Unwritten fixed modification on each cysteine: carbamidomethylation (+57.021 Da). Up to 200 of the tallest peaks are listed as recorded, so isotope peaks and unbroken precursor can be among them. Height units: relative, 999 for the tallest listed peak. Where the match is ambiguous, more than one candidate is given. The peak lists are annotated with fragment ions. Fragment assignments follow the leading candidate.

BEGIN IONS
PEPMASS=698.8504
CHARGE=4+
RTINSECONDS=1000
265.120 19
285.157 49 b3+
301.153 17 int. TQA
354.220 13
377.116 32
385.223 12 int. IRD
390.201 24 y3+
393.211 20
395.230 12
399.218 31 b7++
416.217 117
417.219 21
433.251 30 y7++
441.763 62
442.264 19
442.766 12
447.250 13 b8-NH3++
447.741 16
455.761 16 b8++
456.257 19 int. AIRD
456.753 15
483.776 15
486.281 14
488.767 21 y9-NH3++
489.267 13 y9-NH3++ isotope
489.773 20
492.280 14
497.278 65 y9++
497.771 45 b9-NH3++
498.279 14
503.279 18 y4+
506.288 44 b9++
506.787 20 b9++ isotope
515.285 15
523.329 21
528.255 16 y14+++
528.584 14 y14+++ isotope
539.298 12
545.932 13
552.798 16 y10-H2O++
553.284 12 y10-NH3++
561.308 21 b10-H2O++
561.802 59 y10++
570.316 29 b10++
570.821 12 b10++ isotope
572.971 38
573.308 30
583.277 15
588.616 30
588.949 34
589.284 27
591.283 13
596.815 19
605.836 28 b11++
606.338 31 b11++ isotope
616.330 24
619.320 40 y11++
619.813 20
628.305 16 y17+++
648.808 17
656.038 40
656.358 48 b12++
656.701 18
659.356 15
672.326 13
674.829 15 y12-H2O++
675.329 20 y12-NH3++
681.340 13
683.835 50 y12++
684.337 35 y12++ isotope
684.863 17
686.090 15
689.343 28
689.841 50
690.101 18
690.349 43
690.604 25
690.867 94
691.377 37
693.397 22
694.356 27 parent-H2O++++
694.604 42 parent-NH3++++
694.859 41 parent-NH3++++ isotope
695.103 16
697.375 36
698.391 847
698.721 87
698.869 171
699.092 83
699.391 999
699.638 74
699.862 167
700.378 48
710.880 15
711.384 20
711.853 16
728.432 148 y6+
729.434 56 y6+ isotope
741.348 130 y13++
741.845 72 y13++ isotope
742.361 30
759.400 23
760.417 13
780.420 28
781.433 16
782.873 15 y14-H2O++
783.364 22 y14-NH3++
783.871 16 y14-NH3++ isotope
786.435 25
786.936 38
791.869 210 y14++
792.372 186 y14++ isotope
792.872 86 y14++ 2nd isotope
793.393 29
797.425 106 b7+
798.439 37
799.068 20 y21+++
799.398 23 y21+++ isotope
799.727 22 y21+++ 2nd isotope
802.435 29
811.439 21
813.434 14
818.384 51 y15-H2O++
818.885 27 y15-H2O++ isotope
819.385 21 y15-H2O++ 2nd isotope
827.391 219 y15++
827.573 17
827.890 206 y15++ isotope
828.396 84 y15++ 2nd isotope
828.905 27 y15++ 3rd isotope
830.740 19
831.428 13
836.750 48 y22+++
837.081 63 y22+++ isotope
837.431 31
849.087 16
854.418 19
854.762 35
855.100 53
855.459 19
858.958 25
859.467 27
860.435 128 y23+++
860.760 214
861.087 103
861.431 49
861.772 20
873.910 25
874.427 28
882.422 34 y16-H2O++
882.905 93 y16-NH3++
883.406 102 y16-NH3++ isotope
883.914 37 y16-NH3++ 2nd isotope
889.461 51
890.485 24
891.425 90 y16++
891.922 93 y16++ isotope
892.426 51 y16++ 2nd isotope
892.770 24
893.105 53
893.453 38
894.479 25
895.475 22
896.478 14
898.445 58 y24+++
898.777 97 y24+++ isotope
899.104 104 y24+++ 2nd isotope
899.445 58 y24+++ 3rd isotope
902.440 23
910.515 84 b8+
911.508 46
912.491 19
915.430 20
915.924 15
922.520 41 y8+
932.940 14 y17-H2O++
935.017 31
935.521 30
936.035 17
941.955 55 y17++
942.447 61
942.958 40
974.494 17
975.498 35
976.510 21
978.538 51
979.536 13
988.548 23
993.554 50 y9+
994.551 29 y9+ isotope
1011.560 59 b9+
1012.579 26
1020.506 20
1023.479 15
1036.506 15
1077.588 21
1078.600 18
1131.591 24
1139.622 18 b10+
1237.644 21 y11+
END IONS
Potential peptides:
1. VNAIRDQLTQATDEDEAGHPKLNEK - 0.99
Calculated mass: 2791.3737 Da
Matched intensity: 43%
Bond coverage: 19 of 24
Neutral mass: 2791.372 Da
Residues whose order the peaks leave open: R5-Q7, P20-K21, N23-K25

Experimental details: The sample originates from Myxococcus xanthus DK 1622. Experimental condition: strain: DK1622 background; material: cells. The digestion used trypsin. Note that the data were acquired on Orbitrap Exploris 480 with HCD fragmentation.